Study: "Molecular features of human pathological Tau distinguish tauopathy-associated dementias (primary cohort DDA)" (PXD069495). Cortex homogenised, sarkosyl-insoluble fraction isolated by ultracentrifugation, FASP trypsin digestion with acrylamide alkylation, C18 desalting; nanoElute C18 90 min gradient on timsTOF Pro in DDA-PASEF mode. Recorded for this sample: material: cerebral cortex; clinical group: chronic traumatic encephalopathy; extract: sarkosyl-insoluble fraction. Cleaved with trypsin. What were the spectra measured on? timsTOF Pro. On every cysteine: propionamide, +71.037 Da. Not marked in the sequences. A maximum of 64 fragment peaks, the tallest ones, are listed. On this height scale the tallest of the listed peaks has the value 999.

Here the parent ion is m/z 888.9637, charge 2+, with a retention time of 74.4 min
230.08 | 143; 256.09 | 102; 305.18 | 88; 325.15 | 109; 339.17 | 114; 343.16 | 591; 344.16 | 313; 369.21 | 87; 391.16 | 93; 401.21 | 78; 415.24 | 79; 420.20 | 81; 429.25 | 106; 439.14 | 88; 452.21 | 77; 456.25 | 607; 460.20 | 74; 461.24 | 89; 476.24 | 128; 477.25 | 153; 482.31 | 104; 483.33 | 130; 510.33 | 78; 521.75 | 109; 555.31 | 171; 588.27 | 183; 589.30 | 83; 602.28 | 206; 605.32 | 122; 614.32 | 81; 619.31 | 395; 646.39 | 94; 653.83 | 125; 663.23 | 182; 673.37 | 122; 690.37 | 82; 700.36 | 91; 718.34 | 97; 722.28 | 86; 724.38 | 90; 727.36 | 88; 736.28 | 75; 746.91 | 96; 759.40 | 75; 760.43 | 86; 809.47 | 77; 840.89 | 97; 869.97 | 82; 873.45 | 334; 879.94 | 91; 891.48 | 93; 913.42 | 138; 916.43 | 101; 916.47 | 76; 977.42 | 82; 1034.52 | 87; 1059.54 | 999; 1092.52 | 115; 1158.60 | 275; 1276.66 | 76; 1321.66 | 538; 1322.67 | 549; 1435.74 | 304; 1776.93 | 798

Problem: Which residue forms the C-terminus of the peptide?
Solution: Lysine, i.e. K.

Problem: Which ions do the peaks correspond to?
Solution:
ion	m/z
y(4)	482.31
y(6)	759.40
y(7)	873.45
y(8)	1059.54
y(9)	1158.60
y(10)	1321.66
b(2)	230.08
b(3)	343.16
b(4)	456.25
b(5)	619.31
y(8)-NH3 2+	521.75
b(3)-H2O	325.15
b(5)-NH3	602.28
b(6)-H2O	700.36
precursor-H2O 2+	879.94
y(10) iso1	1322.67

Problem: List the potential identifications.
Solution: DNLLYVWNNYHVVK - very high, 99%

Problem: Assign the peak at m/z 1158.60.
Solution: m/z 1158.60 represents y(9), namely the last 9 residues (VWNNYHVVK), charge 1+.